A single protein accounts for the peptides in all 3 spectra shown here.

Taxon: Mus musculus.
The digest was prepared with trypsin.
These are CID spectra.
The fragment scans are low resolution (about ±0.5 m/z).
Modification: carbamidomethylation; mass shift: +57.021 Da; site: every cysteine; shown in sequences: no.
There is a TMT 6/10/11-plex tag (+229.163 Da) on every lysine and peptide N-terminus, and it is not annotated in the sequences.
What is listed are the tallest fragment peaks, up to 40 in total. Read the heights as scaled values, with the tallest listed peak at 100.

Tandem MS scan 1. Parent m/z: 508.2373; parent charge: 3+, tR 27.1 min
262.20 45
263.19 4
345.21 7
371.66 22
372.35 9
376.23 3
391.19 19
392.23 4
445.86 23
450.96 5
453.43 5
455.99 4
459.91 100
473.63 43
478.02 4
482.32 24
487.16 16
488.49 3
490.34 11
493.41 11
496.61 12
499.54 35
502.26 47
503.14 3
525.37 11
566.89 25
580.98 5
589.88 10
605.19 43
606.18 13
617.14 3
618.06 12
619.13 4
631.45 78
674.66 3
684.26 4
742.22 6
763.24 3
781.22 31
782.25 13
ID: DEGSYHVDESR
Match probability: 99%
Fragment assignments:
262.20 45 y(2)
263.19 4 none
345.21 7 b(1)
371.66 22 y(6)++
372.35 9 none
376.23 3 none
391.19 19 y(3) or b(5)++
392.23 4 none
445.86 23 none
450.96 5 none
453.43 5 y(7)++
455.99 4 none
459.91 100 b(6)++
473.63 43 none
478.02 4 none
482.32 24 none
487.16 16 none
488.49 3 none
490.34 11 none
493.41 11 none
496.61 12 y(8)++
499.54 35 none
502.26 47 precursor-H2O+++
503.14 3 none
525.37 11 y(9)++
566.89 25 b(8)++
580.98 5 none
589.88 10 y(10)++
605.19 43 y(5)
606.18 13 y(5) 13C
617.14 3 none
618.06 12 b(4)
619.13 4 b(4) 13C
631.45 78 b(9)++
674.66 3 b(10)++
684.26 4 none
742.22 6 y(6)
763.24 3 b(5)-H2O
781.22 31 b(5)
782.25 13 b(5) 13C

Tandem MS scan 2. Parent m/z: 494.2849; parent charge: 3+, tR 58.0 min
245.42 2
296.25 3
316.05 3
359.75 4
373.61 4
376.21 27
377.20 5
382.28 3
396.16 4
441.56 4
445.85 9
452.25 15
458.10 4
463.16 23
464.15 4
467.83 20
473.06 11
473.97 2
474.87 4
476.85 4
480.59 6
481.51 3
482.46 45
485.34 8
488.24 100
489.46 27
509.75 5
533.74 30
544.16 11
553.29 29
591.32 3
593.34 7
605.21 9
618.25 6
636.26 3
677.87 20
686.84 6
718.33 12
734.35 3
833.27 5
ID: DLFIDGQSK
Match probability: 99%
Fragment assignments:
245.42 2 none
296.25 3 y(3)++
316.05 3 none
359.75 4 b(4)++
373.61 4 none
376.21 27 y(1)
377.20 5 y(1) 13C
382.28 3 y(5)++
396.16 4 none
441.56 4 none
445.85 9 b(6)++
452.25 15 none
458.10 4 b(2)
463.16 23 y(2)
464.15 4 y(2) 13C
467.83 20 none
473.06 11 none
473.97 2 none
474.87 4 none
476.85 4 none
480.59 6 none
481.51 3 none
482.46 45 none
485.34 8 none
488.24 100 precursor-H2O+++
489.46 27 none
509.75 5 b(7)++
533.74 30 none
544.16 11 b(8)-H2O++
553.29 29 b(8)++
591.32 3 y(3)
593.34 7 none
605.21 9 b(3)
618.25 6 none
636.26 3 none
677.87 20 none
686.84 6 none
718.33 12 b(4)
734.35 3 none
833.27 5 b(5)

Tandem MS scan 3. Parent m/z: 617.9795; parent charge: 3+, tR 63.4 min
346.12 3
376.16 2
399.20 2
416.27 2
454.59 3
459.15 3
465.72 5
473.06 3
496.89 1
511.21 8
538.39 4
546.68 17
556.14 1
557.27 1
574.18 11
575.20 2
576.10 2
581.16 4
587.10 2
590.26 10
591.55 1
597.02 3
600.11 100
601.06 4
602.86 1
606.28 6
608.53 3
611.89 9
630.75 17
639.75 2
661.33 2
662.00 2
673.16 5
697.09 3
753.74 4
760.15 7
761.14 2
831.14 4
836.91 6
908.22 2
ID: EGFQGCLASVDLNGR
Match probability: 99%
Fragment assignments:
346.12 3 y(3)
376.16 2 none
399.20 2 none
416.27 2 none
454.59 3 none
459.15 3 y(4)
465.72 5 none
473.06 3 none
496.89 1 none
511.21 8 b(7)++
538.39 4 none
546.68 17 b(8)++
556.14 1 none
557.27 1 none
574.18 11 y(5)
575.20 2 y(5) 13C
576.10 2 none
581.16 4 none
587.10 2 none
590.26 10 b(9)++
591.55 1 none
597.02 3 none
600.11 100 none
601.06 4 none
602.86 1 none
606.28 6 none
608.53 3 none
611.89 9 precursor-H2O+++
630.75 17 b(10)-H2O++
639.75 2 none
661.33 2 none
662.00 2 none
673.16 5 none
697.09 3 none
753.74 4 b(12)++
760.15 7 y(7)
761.14 2 y(7) 13C
831.14 4 none
836.91 6 none
908.22 2 none

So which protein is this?
Neurexin-1 (Nrxn1, Q9CS84).